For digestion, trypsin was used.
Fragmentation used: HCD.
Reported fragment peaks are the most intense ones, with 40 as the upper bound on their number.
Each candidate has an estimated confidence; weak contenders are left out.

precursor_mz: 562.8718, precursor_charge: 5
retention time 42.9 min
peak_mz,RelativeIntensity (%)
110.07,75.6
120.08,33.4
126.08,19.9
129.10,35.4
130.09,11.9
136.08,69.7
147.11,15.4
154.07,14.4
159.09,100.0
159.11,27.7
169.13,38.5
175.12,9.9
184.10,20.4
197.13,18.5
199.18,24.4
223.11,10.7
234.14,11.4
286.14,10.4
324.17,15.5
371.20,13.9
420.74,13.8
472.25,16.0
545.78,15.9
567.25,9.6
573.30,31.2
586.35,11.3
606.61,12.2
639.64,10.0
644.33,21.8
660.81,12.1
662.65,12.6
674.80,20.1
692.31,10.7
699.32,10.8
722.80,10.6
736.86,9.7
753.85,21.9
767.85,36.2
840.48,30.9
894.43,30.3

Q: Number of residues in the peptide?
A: Length: 24 residues.

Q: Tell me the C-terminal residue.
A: K, that is, lysine.

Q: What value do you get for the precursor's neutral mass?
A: From (m/z − 1.00728) × 5 we get 2809.323 Da.

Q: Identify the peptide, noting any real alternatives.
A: SVHQDYLPDRDAHWPVSYATTHSK
Estimated confidence: 0.99

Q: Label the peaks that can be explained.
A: 110.07 = H immonium, 129.10 = y1-18, 130.09 = y1-17, 136.08 = Y immonium, 147.11 = y1, 159.09 = W immonium, 159.11 = a2, 169.13 = internal PV-28, 197.13 = internal PV, 234.14 = y2, 324.17 = b3, 371.20 = y3, 472.25 = y4, 545.78 = y10(2+), 567.25 = b5, 573.30 = y5, 606.61 = b15(3+), 639.64 = b16(3+), 644.33 = y6, 692.31 = internal PDRDAH, 699.32 = b12(2+), 767.85 = b13(2+), 894.43 = y8

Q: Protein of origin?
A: Sperm microtubule associated protein 2-like (SPMAP2L, P0DJG4), residues 391 to 414.

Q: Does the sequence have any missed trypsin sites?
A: Count: 1. Location: after R10.

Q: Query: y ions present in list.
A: y1, y2, y3, y4, y5, y6, y8 and y10.